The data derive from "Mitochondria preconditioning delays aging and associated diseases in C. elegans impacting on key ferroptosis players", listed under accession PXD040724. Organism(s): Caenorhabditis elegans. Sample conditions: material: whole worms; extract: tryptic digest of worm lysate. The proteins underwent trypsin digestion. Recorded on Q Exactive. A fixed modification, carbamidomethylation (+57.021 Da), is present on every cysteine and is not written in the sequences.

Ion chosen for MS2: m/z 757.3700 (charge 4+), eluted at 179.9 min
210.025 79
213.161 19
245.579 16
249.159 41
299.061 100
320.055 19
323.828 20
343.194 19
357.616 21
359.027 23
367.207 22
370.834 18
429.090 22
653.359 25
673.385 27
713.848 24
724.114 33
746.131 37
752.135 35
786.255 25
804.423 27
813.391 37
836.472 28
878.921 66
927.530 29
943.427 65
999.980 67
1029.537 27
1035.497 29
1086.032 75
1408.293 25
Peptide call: ADIWSLGITAIEMAEGRPPYSDIHPMR
P(correct): 0.90
Modifications: none | Theoretical neutral mass: 3025.4790 Da | Error: -9.3 ppm | Share of listed intensity explained: 33% | Cleavages seen: 7 of 26 | Neutral mass: 3025.451 Da | Residues the ladder does not order: A1-I8, A14-D22, I23-R27
Explained peaks: y19^2 1086.032 | y17^2 999.980 | y15^2 878.921 | y16^2 943.427 | y14^2 813.391 | y18^2 1035.497 | y5 653.359